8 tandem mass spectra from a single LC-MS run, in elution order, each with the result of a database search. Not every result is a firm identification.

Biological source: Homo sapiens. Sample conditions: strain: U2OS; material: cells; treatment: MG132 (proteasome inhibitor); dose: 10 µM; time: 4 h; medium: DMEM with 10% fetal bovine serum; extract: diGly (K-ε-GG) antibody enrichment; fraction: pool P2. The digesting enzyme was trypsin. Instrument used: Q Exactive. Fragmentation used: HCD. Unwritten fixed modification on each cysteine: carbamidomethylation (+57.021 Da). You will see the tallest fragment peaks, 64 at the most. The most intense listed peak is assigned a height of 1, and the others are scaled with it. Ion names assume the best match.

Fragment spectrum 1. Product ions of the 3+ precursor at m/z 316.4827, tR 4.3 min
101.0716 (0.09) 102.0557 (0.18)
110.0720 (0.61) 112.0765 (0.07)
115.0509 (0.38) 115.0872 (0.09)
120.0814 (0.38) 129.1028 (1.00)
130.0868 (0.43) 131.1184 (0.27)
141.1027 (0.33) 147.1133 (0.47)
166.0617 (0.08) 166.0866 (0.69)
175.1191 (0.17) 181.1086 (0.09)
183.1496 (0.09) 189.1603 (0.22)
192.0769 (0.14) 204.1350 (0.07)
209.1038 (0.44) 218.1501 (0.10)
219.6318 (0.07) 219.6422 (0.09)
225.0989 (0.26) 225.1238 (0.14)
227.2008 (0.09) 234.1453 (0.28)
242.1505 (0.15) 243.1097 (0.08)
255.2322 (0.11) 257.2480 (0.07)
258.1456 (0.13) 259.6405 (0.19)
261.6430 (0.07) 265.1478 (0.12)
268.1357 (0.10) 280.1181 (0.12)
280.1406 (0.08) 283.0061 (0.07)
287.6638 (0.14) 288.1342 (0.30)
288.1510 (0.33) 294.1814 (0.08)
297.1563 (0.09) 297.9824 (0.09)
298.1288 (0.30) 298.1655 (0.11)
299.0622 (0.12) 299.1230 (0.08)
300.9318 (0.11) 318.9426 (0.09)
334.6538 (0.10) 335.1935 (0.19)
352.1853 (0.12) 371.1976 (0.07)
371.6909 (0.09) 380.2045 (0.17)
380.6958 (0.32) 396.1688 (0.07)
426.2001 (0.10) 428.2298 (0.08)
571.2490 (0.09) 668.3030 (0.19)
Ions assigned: [(243.1097, "y2"), (571.2490, "y6"), (668.3030, "y7"), (334.6538, "y7(2+)"), (280.1406, "b3"), (225.0989, "y2-H2O"), (115.0872, "a2"), (110.0720, "immonium H")]
Suggested sequence: AAHPPSGSHS
Confidence: 0.85

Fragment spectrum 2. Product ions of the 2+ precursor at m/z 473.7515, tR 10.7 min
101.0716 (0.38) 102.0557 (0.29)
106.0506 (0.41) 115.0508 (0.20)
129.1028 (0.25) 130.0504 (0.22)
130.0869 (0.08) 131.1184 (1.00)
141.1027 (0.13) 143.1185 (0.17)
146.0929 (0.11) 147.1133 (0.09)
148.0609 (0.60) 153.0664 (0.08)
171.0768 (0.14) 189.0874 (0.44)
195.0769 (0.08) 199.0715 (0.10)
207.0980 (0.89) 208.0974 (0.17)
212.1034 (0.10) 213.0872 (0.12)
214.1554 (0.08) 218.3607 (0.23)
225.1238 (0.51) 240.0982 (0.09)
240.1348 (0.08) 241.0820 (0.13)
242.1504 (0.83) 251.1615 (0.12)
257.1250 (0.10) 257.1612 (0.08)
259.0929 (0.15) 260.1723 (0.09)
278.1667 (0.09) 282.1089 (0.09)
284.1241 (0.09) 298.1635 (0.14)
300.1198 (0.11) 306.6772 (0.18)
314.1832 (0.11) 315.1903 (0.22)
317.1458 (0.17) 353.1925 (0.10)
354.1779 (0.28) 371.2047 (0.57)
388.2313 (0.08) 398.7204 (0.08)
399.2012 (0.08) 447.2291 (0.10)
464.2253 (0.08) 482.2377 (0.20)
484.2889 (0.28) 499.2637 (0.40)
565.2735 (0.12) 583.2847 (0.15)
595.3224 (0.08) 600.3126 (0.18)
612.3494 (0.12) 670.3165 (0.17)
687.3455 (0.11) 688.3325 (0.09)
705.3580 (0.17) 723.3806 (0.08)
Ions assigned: [(106.0506, "y1"), (207.0980, "y2"), (705.3580, "y5"), (242.1504, "b2"), (484.2889, "b3"), (612.3494, "b4"), (306.6772, "b4(2+)"), (189.0874, "y2-H2O"), (317.1458, "y3-H2O"), (687.3455, "y5-H2O"), (688.3325, "y5-NH3"), (225.1238, "b2-NH3"), (595.3224, "b4-NH3"), (298.1635, "b4-NH3(2+)"), (723.3806, "b5-NH3"), (214.1554, "a2"), (499.2637, "QK(gg)Q internal"), (600.3126, "K(gg)QQT internal"), (101.0716, "immonium Q")]
Suggested sequence: LQK(gg)QQTS
Confidence: 0.99

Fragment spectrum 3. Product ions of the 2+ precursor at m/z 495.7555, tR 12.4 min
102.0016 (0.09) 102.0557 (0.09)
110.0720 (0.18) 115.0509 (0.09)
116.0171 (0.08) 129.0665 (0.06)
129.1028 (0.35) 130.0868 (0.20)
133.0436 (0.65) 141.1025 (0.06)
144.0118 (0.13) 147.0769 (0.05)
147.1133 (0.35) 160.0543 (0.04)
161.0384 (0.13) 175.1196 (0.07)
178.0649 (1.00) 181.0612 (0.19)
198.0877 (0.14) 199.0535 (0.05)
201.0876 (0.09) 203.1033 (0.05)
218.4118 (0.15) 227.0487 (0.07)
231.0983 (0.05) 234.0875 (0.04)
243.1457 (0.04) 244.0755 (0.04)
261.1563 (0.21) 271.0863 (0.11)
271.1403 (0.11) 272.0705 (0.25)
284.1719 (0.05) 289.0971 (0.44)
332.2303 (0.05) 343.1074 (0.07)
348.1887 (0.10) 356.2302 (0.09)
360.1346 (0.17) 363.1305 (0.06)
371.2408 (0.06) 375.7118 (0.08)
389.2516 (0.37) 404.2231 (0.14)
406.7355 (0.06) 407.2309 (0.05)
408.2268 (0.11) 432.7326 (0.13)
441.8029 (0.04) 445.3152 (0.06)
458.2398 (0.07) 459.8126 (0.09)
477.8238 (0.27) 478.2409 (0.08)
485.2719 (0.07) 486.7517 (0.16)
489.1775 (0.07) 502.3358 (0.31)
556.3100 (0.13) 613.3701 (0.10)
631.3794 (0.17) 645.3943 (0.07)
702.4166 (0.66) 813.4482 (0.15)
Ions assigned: [(147.1133, "y1"), (389.2516, "y2"), (502.3358, "y3"), (631.3794, "y4"), (702.4166, "y5"), (289.0971, "b2"), (360.1346, "b3"), (489.1775, "b4"), (129.1028, "y1-H2O"), (130.0868, "y1-NH3"), (371.2408, "y2-H2O"), (613.3701, "y4-H2O"), (813.4482, "y6-NH3"), (406.7355, "y6-H2O(2+)"), (407.2309, "y6-NH3(2+)"), (271.0863, "b2-H2O"), (272.0705, "b2-NH3"), (343.1074, "b3-NH3"), (133.0436, "a1"), (486.7517, "parent-H2O(2+)"), (201.0876, "AE internal"), (356.2302, "LK(gg) internal"), (485.2719, "ELK(gg) internal"), (556.3100, "AELK(gg) internal"), (102.0557, "immonium E")]
Suggested sequence: CQAELK(gg)K
Confidence: 0.99

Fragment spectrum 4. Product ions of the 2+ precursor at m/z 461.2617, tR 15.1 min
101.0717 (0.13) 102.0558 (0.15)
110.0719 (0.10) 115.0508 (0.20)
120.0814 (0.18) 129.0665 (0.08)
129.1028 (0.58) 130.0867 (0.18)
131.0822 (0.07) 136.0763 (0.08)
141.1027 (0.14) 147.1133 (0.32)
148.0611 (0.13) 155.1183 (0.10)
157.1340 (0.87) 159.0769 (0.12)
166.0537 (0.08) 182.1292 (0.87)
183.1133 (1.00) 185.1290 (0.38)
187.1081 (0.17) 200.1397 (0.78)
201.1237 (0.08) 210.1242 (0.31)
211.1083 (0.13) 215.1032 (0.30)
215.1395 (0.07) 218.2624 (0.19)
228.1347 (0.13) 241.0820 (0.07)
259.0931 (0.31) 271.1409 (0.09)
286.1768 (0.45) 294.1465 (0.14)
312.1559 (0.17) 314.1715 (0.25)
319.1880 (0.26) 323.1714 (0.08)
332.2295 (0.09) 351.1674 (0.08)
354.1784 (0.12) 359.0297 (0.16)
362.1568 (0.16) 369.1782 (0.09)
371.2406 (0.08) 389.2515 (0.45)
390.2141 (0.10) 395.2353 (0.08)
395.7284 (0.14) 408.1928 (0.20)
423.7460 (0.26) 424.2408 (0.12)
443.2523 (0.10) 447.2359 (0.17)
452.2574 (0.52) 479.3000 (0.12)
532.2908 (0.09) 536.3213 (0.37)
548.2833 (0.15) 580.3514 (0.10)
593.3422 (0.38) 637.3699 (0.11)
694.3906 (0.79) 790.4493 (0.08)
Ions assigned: [(147.1133, "y1"), (389.2515, "y2"), (536.3213, "y3"), (593.3422, "y4"), (694.3906, "y5"), (228.1347, "b2"), (129.1028, "y1-H2O"), (130.0867, "y1-NH3"), (371.2406, "y2-H2O"), (210.1242, "b2-H2O"), (211.1083, "b2-NH3"), (312.1559, "b3-NH3"), (369.1782, "b4-NH3"), (101.0717, "a1"), (200.1397, "a2"), (452.2574, "parent-H2O(2+)"), (447.2359, "GFK(gg) internal"), (548.2833, "TGFK(gg) internal"), (120.0814, "immonium F")]
Suggested sequence: QVTGFK(gg)K
Confidence: 0.99

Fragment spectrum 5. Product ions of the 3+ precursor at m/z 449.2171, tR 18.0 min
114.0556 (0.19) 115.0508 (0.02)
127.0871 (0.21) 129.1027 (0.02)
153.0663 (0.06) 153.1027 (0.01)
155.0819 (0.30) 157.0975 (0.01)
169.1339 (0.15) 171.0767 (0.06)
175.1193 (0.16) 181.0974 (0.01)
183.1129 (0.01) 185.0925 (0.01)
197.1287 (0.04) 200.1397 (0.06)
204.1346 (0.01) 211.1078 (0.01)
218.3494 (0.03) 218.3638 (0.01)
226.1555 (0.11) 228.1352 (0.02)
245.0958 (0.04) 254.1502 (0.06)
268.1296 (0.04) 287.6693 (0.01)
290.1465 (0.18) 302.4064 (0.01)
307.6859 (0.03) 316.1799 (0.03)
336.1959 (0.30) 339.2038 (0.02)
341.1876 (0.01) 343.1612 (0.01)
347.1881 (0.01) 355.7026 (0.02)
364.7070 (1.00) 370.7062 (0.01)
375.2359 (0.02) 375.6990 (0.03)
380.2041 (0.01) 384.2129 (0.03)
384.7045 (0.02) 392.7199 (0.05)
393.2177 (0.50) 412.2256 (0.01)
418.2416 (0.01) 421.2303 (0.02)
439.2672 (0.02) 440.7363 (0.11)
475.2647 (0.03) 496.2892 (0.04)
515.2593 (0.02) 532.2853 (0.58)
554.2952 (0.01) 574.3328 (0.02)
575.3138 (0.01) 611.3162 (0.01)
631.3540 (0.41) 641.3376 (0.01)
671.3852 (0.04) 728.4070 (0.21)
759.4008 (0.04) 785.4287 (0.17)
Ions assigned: [(575.3138, "y4"), (759.4008, "y6"), (380.2041, "y6(2+)"), (228.1352, "b2"), (343.1612, "b3"), (129.1027, "y1-H2O"), (211.1078, "b2-NH3"), (200.1397, "a2")]
Suggested sequence: NLDPM(ox)PSEGK(gg)K
Confidence: 0.60
Close rivals: NLDPM(ox)PSEGKK(gg), 0.25

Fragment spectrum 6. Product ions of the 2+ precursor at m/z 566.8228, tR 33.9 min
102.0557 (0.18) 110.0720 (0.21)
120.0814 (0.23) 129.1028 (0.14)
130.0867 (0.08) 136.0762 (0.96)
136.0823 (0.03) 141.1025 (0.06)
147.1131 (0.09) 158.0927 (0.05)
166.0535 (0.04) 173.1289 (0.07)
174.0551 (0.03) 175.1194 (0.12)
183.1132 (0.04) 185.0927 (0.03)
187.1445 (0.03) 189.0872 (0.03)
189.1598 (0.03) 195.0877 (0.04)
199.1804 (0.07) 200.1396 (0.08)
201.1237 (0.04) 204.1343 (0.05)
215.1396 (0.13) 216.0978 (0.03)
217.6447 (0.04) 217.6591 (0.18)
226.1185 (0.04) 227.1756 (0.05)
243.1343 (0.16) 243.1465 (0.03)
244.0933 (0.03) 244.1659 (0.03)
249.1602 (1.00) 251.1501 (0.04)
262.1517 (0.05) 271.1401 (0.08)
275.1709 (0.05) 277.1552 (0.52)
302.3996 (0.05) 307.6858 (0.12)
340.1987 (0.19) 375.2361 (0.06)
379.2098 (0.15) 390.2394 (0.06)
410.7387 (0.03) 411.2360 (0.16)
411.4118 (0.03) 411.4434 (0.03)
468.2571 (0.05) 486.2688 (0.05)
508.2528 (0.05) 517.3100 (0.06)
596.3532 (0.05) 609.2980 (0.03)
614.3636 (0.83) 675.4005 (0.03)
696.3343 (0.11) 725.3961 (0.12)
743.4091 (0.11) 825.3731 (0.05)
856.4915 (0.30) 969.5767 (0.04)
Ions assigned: [(147.1131, "y1"), (204.1343, "y2"), (275.1709, "y3"), (517.3100, "y4"), (614.3636, "y5"), (307.6858, "y5(2+)"), (743.4091, "y6"), (856.4915, "y7"), (969.5767, "y8"), (277.1552, "b2"), (390.2394, "b3"), (129.1028, "y1-H2O"), (130.0867, "y1-NH3"), (725.3961, "y6-H2O"), (249.1602, "a2"), (199.1804, "LL-CO internal"), (215.1396, "LE-CO internal"), (227.1756, "LL internal"), (243.1343, "LE internal"), (340.1987, "PK(gg) internal"), (411.2360, "PK(gg)A internal"), (468.2571, "PK(gg)AG internal"), (102.0557, "immonium E"), (136.0762, "immonium Y")]
Suggested sequence: YLLEPK(gg)AGK
Confidence: 0.99

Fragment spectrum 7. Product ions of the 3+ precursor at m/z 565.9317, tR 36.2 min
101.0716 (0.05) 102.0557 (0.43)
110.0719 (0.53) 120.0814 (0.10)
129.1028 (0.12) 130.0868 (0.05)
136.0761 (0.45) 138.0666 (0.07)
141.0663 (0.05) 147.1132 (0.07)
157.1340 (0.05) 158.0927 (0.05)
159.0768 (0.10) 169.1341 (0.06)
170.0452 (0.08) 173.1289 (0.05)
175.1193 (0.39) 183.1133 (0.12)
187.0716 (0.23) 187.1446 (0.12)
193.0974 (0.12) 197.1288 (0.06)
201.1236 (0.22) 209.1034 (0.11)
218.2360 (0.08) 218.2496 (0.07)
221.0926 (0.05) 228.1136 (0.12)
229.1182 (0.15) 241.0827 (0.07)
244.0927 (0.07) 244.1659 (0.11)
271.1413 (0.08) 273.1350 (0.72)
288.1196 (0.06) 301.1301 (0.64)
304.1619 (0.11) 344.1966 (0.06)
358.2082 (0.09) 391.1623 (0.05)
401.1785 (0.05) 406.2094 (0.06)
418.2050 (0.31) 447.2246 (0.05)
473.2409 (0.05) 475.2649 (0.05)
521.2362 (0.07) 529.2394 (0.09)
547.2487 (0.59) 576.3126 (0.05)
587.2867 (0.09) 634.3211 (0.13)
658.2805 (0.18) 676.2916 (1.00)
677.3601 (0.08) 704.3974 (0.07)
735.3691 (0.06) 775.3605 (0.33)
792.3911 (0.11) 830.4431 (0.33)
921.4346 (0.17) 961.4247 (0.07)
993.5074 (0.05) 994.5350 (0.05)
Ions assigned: [(175.1193, "y1"), (304.1619, "y2"), (418.2050, "y3"), (547.2487, "y4"), (676.2916, "y5"), (775.3605, "y6"), (961.4247, "y8"), (406.2094, "b2"), (521.2362, "b3"), (634.3211, "b4"), (735.3691, "b5"), (792.3911, "b6"), (921.4346, "b7"), (158.0927, "y1-NH3"), (401.1785, "y3-NH3"), (529.2394, "y4-H2O"), (658.2805, "y5-H2O"), (141.0663, "TG-H2O internal"), (159.0768, "TG internal"), (187.0716, "GE internal"), (201.1236, "DL-CO internal"), (229.1182, "DL internal"), (244.0927, "EN internal"), (288.1196, "TGE internal"), (102.0557, "immonium E"), (136.0761, "immonium Y")]
Suggested sequence: YK(gg)DLTGEVEENER
Confidence: 0.99

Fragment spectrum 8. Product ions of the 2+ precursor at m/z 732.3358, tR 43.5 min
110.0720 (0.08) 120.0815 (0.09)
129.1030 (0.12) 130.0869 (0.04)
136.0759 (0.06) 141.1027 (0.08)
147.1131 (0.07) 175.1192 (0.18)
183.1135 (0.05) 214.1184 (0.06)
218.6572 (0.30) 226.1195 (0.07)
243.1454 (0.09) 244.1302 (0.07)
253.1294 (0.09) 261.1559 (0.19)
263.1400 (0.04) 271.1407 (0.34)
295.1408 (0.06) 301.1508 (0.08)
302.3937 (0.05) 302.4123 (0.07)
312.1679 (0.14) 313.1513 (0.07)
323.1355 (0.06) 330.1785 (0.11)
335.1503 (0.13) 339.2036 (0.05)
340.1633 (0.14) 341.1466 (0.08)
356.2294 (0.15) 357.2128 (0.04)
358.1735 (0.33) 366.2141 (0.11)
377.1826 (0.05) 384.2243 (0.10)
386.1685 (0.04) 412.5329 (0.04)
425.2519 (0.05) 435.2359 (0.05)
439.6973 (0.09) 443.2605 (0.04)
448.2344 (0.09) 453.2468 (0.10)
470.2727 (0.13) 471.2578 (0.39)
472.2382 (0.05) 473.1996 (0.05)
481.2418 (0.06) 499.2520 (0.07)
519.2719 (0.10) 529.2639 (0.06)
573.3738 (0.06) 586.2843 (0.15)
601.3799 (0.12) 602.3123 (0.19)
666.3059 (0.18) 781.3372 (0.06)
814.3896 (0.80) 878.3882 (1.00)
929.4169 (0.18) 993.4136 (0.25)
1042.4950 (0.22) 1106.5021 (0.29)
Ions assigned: [(175.1192, "y1"), (335.1503, "y2"), (448.2344, "y3"), (519.2719, "y4"), (666.3059, "y5"), (781.3372, "y6"), (878.3882, "y7"), (439.6973, "y7(2+)"), (993.4136, "y8"), (1106.5021, "y9"), (358.1735, "b2"), (471.2578, "b3"), (586.2843, "b4"), (473.1996, "b7(2+)"), (602.3123, "y5-CH4SO"), (814.3896, "y7-CH4SO"), (929.4169, "y8-CH4SO"), (1042.4950, "y9-CH4SO"), (340.1633, "b2-H2O"), (341.1466, "b2-NH3"), (453.2468, "b3-H2O"), (330.1785, "a2"), (443.2605, "a3"), (356.2294, "K(gg)L internal")]
Suggested sequence: DK(gg)LDPDM(ox)ALCR
Confidence: 0.99